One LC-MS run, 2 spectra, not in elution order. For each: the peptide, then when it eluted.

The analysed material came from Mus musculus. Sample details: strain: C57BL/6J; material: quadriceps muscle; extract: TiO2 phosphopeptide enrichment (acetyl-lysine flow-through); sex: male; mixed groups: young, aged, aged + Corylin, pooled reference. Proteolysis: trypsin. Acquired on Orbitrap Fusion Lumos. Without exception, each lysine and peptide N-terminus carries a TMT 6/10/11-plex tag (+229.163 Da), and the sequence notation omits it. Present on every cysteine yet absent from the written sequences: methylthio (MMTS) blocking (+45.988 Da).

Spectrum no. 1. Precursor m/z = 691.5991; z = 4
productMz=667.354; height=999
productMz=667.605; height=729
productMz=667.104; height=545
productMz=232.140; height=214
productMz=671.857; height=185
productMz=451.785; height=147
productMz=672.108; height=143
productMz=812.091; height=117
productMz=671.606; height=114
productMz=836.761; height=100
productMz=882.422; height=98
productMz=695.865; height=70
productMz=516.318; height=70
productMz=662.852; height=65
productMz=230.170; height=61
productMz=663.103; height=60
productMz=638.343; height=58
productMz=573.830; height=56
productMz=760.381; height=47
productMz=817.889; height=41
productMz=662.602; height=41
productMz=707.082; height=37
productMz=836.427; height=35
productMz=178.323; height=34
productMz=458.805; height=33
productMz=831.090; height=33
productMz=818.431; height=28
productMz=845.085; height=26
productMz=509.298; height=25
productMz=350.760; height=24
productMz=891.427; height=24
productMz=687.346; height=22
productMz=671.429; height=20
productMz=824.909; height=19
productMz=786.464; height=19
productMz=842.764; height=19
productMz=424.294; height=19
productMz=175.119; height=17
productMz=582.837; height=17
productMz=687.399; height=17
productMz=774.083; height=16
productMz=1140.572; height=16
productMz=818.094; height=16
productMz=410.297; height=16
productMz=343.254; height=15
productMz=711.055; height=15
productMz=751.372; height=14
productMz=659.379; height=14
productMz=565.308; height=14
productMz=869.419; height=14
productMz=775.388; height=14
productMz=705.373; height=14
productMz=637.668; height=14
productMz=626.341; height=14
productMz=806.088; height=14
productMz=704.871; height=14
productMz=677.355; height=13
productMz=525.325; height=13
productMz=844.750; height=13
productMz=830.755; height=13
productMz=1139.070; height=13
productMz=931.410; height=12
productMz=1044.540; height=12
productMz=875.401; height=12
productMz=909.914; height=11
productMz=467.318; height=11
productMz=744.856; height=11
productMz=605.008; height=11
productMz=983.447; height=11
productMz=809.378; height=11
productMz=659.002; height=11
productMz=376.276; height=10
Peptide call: LKFS[Phospho]DDEDEEDVVKDGR
Posterior probability: 0.99
Peak identities:
| m/z | ion |
|---|---|
| 175.119 | y1 |
| 230.170 | intact tag |
| 232.140 | y2 |
| 343.254 | b1 |
| 350.760 | b2++ |
| 424.294 | b3++ |
| 451.785 | y6++ |
| 458.805 | b4-H3PO4++ |
| 509.298 | y7++ |
| 516.318 | b5-H3PO4++ |
| 565.308 | b5++ |
| 638.343 | y9++ |
| 667.104 | parent-H3PO4++++ |
| 667.354 | parent-H3PO4++++ isotope |
| 667.605 | parent-H3PO4++++ 2nd isotope |
| 671.429 | int. DVVK |
| 687.346 | b7++ |
| 687.399 | y4-NH3 |
| 744.856 | b8++ |
| 751.372 | y11-H2O++ |
| 760.381 | y11++ |
| 786.464 | y5-NH3 |
| 809.378 | b9++ |
| 817.889 | y12++ |
| 824.909 | b10-H3PO4++ |
| 844.750 | b15+++ |
| 845.085 | b15+++ isotope |
| 875.401 | y13++ |
| 882.422 | b11-H3PO4++ |
| 909.914 | y14-H3PO4++ |
| 931.410 | b11++ |
| 983.447 | y15-H3PO4++ |
RT: 52.3 min

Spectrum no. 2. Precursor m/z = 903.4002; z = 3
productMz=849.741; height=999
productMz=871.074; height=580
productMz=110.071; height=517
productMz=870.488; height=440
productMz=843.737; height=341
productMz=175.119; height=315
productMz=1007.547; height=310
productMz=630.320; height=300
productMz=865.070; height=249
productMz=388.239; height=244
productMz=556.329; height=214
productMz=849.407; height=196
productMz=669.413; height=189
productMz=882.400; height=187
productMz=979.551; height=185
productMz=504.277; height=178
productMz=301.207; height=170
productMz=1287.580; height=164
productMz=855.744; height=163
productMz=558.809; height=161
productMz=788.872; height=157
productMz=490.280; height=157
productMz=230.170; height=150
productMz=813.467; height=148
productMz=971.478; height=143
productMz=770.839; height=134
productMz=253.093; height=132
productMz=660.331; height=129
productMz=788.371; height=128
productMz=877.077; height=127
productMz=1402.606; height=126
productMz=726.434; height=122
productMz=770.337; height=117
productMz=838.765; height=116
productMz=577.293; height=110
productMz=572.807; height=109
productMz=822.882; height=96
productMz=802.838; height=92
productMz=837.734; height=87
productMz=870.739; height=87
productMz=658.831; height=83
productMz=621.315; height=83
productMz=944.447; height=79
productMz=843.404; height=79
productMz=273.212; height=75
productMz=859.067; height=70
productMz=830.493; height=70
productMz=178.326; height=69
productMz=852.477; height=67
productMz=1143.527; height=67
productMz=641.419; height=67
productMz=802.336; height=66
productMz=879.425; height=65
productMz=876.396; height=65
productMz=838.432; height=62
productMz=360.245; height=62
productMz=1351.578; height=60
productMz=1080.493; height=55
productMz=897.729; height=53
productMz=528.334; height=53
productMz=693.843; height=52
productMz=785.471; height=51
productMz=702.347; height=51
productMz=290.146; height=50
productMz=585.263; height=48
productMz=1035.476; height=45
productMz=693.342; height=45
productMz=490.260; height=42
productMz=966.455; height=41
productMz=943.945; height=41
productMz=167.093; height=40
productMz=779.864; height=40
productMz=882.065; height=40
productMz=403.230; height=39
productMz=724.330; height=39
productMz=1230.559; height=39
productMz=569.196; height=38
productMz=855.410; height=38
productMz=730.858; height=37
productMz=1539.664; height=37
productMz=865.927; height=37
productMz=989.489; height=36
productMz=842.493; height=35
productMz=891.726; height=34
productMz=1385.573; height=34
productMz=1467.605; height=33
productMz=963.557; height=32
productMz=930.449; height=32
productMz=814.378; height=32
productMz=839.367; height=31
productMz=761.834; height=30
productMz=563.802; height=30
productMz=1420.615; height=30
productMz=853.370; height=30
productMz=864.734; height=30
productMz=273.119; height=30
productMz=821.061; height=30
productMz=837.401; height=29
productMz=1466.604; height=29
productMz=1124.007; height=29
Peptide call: ASPALGSGHHDGSGDS[Phospho]LEM[Oxidation]SSLDR
Posterior probability: 0.99
Peak identities:
| m/z | ion |
|---|---|
| 110.071 | immonium H |
| 175.119 | y1 |
| 230.170 | intact tag |
| 253.093 | int. HD |
| 273.119 | y2-NH3 |
| 273.212 | a1 |
| 290.146 | y2 |
| 301.207 | b1 |
| 360.245 | a2 |
| 388.239 | b2 |
| 403.230 | y3 |
| 490.260 | y4 |
| 504.277 | b9++ |
| 528.334 | a4 |
| 556.329 | b4 |
| 563.802 | b10-H2O++ |
| 572.807 | b10++ |
| 577.293 | y5 |
| 621.315 | b11-H2O++ |
| 630.320 | b11++ |
| 641.419 | a5 |
| 658.831 | b12++ |
| 660.331 | y6-CH4SO |
| 669.413 | b5 |
| 693.342 | b13-H2O++ |
| 693.843 | b13-H2O++ isotope |
| 702.347 | b13++ |
| 724.330 | y6 |
| 726.434 | b6 |
| 730.858 | b14++ |
| 785.471 | a7 |
| 788.371 | b15++ |
| 788.872 | b15++ isotope |
| 802.336 | y15-H3PO4++ |
| 802.838 | y15-H3PO4++ isotope |
| 813.467 | b7 |
| 822.882 | b16-H3PO4++ |
| 842.493 | a8 |
| 852.477 | b8-H2O |
| 853.370 | y7 |
| 870.488 | b8 |
| 870.739 | parent-H3PO4+++ |
| 879.425 | b17-H3PO4++ |
| 882.065 | parent-CH4SO+++ |
| 897.729 | parent-NH3+++ |
| 943.945 | b18-H3PO4++ |
| 944.447 | b18-H3PO4++ isotope |
| 966.455 | y8 |
| 979.551 | a9 |
| 1007.547 | b9 |
| 1035.476 | y9-H3PO4 |
| 1351.578 | y13-H3PO4 |
| 1466.604 | y14-H3PO4 |
| 1467.605 | y14-H3PO4 isotope |
RT: 34.1 min